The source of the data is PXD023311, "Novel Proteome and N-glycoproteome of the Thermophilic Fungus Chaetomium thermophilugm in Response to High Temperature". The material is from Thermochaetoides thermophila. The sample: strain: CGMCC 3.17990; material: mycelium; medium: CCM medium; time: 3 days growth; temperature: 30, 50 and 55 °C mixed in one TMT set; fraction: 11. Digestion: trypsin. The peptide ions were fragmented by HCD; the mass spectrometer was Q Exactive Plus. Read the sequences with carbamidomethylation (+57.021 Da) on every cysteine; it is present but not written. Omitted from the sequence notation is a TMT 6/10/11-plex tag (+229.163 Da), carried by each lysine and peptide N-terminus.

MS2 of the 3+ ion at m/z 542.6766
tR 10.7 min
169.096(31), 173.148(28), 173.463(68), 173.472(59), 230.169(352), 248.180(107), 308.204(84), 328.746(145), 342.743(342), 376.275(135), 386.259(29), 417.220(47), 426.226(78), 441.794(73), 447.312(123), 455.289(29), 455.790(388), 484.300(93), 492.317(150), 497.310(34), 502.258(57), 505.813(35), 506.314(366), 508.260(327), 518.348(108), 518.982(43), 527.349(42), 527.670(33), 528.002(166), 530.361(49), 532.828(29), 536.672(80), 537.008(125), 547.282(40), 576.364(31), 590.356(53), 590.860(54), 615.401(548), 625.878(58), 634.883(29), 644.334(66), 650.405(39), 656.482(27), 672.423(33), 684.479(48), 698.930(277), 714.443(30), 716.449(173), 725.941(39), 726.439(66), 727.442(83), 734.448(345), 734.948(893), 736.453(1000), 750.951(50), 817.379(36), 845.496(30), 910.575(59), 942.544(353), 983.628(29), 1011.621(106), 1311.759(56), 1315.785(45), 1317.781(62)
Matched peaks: 230.169 -> intact tag; 308.204 -> y_4++; 342.743 -> b_2++; 376.275 -> y_1; 447.312 -> y_2; 455.790 -> b_4++; 497.310 -> b_5-H2O++; 506.314 -> b_5++; 518.348 -> y_3; 536.672 -> parent-H2O+++; 537.008 -> parent-H2O+++ isotope; 590.356 -> b_7++; 590.860 -> b_7++ isotope; 615.401 -> y_4; 625.878 -> b_8++; 650.405 -> y_8++; 656.482 -> a_2; 684.479 -> b_2; 716.449 -> y_5; 845.496 -> y_6; 910.575 -> b_4; 942.544 -> y_7; 983.628 -> a_5; 1011.621 -> b_5
Likeliest peptide: PKPETPAAK - very strong
Mods: only the fixed ones | Elemental formula: C66[13C]12H131N14[15N]3O19 | Mass error: -2.5 ppm | Intensity explained: 43% | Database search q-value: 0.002 | Precursor neutral mass: 1625.008 Da